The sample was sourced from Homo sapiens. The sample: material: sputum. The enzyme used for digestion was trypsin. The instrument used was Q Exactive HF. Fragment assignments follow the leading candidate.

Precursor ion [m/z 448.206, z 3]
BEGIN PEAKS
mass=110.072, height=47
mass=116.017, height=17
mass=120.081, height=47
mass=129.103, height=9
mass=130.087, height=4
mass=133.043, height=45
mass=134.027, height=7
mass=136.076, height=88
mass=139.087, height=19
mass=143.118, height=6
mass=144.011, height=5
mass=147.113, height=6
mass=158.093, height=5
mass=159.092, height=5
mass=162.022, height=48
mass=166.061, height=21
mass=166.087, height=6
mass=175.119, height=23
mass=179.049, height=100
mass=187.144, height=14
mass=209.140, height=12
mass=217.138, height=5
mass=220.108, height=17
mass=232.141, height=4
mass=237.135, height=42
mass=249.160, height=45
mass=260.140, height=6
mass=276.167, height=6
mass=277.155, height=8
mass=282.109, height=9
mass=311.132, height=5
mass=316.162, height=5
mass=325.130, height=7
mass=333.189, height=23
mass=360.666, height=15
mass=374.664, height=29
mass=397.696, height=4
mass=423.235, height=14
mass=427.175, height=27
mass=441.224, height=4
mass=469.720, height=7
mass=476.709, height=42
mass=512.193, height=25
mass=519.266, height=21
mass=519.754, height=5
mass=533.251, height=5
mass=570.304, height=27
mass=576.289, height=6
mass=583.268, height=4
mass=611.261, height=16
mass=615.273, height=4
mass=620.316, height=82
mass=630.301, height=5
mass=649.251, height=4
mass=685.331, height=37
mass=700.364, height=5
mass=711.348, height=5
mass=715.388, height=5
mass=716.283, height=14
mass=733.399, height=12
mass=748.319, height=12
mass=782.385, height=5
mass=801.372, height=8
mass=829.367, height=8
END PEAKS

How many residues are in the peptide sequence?
Residue count: 11.

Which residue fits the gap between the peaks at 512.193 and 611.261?
With a residue mass of 99.068, valine (V) matches the gap of 99.068.

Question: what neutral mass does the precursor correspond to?
Neutral mass = 3 × (m/z − 1.00728) = 1341.596 Da.

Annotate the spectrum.
179.049 [y1]; 110.072 [imm H]; 120.081 [imm F]; 133.043 [imm C(cam)]; 476.709 [b8^2+]; 237.135 [b2]; 374.664 [b6^2+]; 512.193 [b4]; 611.261 [b5]; 748.319 [b6]; 209.140 [a2]; 533.251 [b9^2+]; 583.268 [a5]; 441.224 [internal VHFG]

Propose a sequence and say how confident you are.
VHC[Carbamidomethyl]DVHFGLVC[Carbamidomethyl]
ID confidence: high, 99%
Runners-up: none

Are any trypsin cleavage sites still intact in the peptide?
Missed sites: 0.